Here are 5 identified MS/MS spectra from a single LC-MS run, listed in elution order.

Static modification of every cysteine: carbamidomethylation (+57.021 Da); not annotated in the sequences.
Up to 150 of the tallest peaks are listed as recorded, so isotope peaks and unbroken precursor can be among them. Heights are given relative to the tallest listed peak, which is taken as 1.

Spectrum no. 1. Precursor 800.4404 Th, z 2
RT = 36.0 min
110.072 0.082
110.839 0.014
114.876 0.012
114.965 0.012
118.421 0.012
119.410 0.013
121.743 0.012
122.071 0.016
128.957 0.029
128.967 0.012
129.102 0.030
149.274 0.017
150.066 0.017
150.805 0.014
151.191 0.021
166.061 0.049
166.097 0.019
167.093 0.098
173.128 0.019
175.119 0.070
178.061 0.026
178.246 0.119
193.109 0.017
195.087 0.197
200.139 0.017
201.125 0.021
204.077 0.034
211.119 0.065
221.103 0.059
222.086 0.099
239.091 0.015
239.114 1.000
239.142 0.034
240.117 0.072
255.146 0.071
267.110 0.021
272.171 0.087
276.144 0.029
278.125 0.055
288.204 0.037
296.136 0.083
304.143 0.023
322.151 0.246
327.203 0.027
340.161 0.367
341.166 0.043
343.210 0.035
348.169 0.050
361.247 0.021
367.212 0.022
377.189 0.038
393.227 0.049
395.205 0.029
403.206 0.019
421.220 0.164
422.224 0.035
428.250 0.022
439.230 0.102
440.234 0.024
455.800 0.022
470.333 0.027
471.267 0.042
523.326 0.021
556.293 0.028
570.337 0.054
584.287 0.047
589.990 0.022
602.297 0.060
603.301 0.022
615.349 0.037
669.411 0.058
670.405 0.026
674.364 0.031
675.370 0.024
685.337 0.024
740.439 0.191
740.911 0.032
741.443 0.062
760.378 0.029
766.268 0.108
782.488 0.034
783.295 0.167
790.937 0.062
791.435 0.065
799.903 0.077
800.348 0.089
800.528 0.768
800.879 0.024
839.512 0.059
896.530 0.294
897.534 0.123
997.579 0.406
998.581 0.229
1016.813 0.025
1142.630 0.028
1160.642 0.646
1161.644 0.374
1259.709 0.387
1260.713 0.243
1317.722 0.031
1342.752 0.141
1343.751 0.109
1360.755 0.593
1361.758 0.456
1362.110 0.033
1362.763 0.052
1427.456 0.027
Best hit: THTVYTGVAVVQAPR as its M+1 isotope
Conf.: high
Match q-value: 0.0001 | Observed mass: 1598.866 Da (M+1 peak)
Fragment matches: 175.119 y1; 272.171 y2; 343.210 y3; 471.267 y4; 570.337 y5; 669.411 y6; 740.439 y7; 839.512 y8; 896.530 y9; 997.579 y10; 1160.642 y11; 1259.709 y12; 1360.755 y13; 239.114 b2; 340.161 b3; 439.230 b4; 602.297 b5; 255.146 y2-NH3; 1142.630 y11-H2O; 1342.752 y13-H2O; 221.103 b2-H2O; 322.151 b3-H2O; 421.220 b4-H2O; 584.287 b5-H2O; 685.337 b6-H2O; 211.119 a2; 790.937 prec-H2O++; 173.128 int. TV-CO; 201.125 int. TV; 327.203 int. VVQ; 110.072 imm. H; 240.117 b2 13C; 341.166 b3 13C; 422.224 b4-H2O 13C; 440.234 b4 13C; 603.301 b5 13C; 741.443 y7 13C; 791.435 prec-H2O++ 13C; 897.534 y9 13C; 998.581 y10 13C; 1161.644 y11 13C; 1260.713 y12 13C; 1343.751 y13-H2O 13C; 1361.758 y13 13C; 1362.763 y13 13C2

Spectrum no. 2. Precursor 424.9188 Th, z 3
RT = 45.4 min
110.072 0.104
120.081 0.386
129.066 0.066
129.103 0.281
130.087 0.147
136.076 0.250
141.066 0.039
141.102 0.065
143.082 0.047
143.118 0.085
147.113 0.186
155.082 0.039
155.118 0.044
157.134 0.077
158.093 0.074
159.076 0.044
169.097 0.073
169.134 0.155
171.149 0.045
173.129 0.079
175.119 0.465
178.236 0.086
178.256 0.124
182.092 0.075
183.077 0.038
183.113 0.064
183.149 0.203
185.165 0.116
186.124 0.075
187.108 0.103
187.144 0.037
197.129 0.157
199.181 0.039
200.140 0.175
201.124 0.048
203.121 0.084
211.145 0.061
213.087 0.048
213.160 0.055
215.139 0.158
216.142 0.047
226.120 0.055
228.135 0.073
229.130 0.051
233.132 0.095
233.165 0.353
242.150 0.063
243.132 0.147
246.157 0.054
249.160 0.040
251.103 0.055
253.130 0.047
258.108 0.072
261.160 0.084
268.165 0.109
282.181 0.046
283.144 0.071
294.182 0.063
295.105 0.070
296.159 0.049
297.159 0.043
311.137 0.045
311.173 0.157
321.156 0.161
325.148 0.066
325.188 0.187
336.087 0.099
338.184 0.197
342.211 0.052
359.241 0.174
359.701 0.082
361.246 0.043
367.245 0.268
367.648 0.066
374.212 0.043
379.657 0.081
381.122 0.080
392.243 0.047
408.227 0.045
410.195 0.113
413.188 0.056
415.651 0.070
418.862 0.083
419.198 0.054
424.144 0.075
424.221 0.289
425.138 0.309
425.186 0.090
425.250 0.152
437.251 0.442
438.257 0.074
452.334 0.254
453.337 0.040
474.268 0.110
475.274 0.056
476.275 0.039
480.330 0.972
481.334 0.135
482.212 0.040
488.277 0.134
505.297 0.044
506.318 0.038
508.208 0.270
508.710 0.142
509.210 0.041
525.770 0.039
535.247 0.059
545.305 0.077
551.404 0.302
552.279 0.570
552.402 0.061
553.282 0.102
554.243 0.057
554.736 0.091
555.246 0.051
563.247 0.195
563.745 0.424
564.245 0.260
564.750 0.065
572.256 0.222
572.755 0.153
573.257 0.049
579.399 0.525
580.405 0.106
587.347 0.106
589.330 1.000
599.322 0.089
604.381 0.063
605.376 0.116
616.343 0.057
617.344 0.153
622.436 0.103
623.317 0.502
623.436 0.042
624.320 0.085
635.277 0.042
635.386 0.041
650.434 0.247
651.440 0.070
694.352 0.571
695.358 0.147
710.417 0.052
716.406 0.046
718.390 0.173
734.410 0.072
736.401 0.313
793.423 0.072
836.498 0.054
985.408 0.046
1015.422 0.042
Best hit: RPLLVAADVYR
Conf.: high
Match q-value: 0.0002 | Observed mass: 1271.735 Da
Fragment matches: 175.119 y1; 338.184 y2; 437.251 y3; 552.279 y4; 623.317 y5; 694.352 y6; 793.423 y7; 367.245 b3; 480.330 b4; 579.399 b5; 650.434 b6; 836.498 b8; 158.093 y1-NH3; 321.156 y2-NH3; 535.247 y4-NH3; 452.334 a4; 551.404 a5; 622.436 a6; 242.150 int. VAA; 258.108 int. AAD; 136.076 imm. Y; 438.257 y3 13C; 453.337 a4 13C; 481.334 b4 13C; 552.402 a5 13C; 553.282 y4 13C; 580.405 b5 13C; 623.436 a6 13C; 624.320 y5 13C; 651.440 b6 13C; 695.358 y6 13C

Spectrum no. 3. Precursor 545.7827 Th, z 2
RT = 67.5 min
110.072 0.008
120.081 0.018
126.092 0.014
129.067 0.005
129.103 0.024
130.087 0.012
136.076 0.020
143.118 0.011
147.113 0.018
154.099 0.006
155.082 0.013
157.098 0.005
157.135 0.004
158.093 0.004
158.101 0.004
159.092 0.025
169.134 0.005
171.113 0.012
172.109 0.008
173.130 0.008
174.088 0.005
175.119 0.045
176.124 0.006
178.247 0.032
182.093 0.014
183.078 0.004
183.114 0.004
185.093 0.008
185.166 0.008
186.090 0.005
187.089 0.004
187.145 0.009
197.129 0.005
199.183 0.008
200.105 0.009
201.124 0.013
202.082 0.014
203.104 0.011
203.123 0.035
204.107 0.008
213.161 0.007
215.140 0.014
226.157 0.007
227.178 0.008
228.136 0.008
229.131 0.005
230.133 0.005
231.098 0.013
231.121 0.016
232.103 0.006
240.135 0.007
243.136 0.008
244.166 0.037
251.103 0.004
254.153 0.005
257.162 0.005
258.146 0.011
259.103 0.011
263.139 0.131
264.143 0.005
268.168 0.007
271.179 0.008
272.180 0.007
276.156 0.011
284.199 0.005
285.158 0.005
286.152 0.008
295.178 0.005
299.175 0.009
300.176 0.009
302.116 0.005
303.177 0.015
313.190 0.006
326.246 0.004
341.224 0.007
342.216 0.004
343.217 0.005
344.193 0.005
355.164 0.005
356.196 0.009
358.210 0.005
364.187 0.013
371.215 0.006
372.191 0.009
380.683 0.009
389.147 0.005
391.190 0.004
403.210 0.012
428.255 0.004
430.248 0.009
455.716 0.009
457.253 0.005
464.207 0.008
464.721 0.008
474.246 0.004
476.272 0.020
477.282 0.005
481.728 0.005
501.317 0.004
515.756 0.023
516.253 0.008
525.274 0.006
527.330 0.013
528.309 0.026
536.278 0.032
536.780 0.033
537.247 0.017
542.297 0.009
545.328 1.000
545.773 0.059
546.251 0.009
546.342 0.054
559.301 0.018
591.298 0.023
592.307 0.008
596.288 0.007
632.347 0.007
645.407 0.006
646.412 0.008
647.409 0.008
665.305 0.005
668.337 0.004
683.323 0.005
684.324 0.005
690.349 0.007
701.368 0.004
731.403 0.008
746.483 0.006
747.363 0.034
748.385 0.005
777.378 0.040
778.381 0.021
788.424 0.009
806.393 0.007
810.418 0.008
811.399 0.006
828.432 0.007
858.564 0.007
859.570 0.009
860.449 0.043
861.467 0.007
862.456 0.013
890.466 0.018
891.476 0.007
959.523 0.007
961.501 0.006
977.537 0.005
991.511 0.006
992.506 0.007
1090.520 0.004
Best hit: MVLGMGVPMR
Conf.: high
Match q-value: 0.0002 | Observed mass: 1089.551 Da
Fragment matches: 175.119 y1; 403.210 y3; 559.301 y5; 690.349 y6; 747.363 y7; 860.449 y8; 959.523 y9; 231.121 b2; 158.093 y1-NH3; 203.123 a2; 536.780 prec-H2O++; 176.124 y1 13C

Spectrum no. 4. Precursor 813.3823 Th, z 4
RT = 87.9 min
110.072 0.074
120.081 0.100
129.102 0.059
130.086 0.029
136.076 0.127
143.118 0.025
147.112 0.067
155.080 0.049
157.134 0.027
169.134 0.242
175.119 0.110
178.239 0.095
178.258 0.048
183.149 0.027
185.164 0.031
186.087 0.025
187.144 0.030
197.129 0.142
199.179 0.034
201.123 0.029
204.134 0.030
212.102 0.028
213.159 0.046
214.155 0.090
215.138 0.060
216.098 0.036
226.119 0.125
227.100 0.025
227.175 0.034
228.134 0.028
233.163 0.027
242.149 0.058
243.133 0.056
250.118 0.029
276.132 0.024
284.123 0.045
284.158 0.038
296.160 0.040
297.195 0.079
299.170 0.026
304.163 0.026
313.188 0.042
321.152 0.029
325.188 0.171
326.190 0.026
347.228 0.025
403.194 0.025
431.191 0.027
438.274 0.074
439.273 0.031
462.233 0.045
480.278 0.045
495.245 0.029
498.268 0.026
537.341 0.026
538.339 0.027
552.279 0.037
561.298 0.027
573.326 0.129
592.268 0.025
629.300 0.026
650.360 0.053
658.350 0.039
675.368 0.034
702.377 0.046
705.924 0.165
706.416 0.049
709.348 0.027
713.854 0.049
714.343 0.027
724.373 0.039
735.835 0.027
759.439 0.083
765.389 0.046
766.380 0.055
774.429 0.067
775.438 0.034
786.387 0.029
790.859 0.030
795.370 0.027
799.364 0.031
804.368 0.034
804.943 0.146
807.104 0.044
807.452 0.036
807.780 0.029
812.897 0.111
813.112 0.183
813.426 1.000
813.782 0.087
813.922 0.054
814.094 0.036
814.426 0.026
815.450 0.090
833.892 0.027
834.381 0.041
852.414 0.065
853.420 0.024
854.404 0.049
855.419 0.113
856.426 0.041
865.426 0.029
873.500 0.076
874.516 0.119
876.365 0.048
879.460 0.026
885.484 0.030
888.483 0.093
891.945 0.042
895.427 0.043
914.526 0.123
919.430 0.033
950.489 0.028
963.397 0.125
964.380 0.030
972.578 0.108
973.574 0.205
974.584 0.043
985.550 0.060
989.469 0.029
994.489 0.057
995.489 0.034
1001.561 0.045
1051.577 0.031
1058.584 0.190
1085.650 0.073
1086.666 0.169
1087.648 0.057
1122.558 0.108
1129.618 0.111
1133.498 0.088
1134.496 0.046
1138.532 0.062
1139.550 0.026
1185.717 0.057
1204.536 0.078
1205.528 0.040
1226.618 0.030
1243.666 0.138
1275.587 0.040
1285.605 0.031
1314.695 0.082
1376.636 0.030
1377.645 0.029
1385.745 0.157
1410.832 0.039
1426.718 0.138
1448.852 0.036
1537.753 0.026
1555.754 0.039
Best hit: PITGHFAMPADFQGLAGYTAAGISSCHESTR
Conf.: fairly high
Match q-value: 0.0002 | Observed mass: 3249.500 Da
Fragment matches: 175.119 y1; 629.300 y5; 876.365 y7; 963.397 y8; 1133.498 y10; 1204.536 y11; 1275.587 y12; 1376.636 y13; 834.381 y16++; 919.430 y18++; 799.364 y23+++; 724.373 b7; 855.419 b8; 1138.532 b11; 1285.605 b12; 735.835 b14++; 183.149 a2; 110.072 imm. H; 120.081 imm. F; 136.076 imm. Y; 856.426 b8 13C; 1134.496 y10 13C; 1377.645 y13 13C

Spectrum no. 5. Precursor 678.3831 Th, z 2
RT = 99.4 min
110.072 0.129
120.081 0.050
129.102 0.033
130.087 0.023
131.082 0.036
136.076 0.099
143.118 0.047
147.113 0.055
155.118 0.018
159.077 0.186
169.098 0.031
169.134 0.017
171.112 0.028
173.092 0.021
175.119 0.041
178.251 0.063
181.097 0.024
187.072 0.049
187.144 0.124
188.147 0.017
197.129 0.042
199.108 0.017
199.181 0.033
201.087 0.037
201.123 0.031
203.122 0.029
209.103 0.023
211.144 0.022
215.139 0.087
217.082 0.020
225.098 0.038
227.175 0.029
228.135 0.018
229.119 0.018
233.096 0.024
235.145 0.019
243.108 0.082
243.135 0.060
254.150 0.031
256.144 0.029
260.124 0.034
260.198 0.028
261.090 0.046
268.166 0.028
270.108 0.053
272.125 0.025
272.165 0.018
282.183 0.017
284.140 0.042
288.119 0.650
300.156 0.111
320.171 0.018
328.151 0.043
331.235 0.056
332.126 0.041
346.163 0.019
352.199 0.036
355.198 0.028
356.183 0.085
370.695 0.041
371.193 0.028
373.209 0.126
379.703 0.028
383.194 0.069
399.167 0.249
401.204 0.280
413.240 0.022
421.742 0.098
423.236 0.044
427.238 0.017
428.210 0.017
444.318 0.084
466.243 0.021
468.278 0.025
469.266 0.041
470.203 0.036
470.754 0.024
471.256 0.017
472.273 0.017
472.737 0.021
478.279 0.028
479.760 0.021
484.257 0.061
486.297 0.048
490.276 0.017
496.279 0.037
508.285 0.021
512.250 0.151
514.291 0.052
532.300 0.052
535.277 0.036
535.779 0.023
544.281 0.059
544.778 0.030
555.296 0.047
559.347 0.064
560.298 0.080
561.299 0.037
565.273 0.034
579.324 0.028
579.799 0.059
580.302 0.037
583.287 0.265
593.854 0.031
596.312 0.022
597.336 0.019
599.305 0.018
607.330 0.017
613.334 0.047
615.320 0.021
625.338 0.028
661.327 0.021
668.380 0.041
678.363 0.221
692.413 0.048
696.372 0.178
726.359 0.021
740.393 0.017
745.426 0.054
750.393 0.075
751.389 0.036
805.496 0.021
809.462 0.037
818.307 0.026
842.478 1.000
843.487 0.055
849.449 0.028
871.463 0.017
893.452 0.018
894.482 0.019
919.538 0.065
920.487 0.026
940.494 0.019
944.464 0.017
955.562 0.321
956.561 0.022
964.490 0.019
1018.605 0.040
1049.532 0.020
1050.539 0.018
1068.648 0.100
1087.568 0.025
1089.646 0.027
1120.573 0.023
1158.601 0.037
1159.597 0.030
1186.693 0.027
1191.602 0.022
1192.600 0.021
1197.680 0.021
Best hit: TGEILPWDIAIK
Conf.: high
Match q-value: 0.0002 | Observed mass: 1354.752 Da
Fragment matches: 147.113 y1; 260.198 y2; 331.235 y3; 444.318 y4; 559.347 y5; 745.426 y6; 842.478 y7; 421.742 y7++; 955.562 y8; 1068.648 y9; 1197.680 y10; 159.077 b2; 288.119 b3; 401.204 b4; 514.291 b5; 129.102 y1-H2O; 130.087 y1-NH3; 270.108 b3-H2O; 383.194 b4-H2O; 496.279 b5-H2O; 131.082 a2; 260.124 a3; 373.209 a4; 187.072 int. GE; 199.181 int. IL-CO; 201.123 int. DI-CO; 211.144 int. LP; 215.139 int. EI-CO; 227.175 int. IL; 229.119 int. DI; 243.135 int. EI; 256.144 int. PW-CO; 284.140 int. PW; 300.156 int. GEI; 399.167 int. PWD; 413.240 int. GEIL; 512.250 int. LPWD; 583.287 int. PWDIA; 696.372 int. PWDIAI; 843.487 y7 13C; 956.561 y8 13C

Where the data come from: The biological material was derived from Moorella thermoacetica ATCC 39073. Digestion protease: trypsin. The instrument was Orbitrap Fusion Lumos, and the fragmentation method was HCD.